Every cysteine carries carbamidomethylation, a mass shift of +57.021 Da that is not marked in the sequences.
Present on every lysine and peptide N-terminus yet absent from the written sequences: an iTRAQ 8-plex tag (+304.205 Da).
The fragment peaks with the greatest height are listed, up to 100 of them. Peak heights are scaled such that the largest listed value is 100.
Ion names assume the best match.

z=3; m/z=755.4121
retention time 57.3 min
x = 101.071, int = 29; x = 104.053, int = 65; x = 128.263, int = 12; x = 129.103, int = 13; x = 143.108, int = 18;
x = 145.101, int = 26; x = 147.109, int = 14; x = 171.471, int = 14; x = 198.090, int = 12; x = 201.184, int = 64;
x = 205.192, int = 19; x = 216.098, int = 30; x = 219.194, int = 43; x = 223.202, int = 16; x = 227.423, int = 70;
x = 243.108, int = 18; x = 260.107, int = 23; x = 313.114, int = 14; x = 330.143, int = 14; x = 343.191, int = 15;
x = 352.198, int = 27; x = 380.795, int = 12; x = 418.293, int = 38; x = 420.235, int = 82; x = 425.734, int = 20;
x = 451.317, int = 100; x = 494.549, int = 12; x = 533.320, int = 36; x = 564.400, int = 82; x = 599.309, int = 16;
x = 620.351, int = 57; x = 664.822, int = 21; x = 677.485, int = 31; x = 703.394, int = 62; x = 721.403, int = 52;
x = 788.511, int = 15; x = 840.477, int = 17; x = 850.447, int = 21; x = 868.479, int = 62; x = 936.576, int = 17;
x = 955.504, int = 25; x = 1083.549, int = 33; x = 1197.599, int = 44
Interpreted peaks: 451.317 [y1 +K]; 564.400 [y2 +L]; 677.485 [y3 +I]; 936.576 [y5 +MQ]; 420.235 [b1 +D]; 533.320 [b2 +L]; 620.351 [b3 +S]; 721.403 [b4 +T]; 868.479 [b5 +F]; 955.504 [b6 +S]; 1083.549 [b7 +Q]; 1197.599 [b8 +N]; 788.511 [y4-NH3]; 703.394 [b4-H2O]; 850.447 [b5-H2O]; 840.477 [a5]; 216.098 [int SQ]; 243.108 [int QN]; 260.107 [int MQ]; 101.071 [imm. Q]; 104.053 [imm. M]
Leading candidate: DLSTFSQNMMQILK (very strong)
Modified residues: only the fixed ones
Chemical formula: C85[13C]14H166N24[15N]2O29S2
Mass error: -0.9 ppm
Explained intensity: 64%
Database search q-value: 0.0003
From protein: Collagen alpha-5(VI) chain (COL6A5, A0A452E5V7)
Species: Capra hircus
Measured neutral mass: 2263.214 Da

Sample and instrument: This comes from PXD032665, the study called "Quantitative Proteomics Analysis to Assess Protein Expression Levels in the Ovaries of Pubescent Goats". Species of origin: Capra hircus. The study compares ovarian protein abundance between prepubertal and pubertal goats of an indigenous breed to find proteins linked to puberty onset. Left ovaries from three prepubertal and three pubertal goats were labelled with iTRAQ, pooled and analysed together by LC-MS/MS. Experimental condition: strain: Anhui white goat; material: ovary; itraq mix: prepubertal and pubertal ovaries. Proteins were cut into peptides with trypsin. Instrument | Q Exactive HF.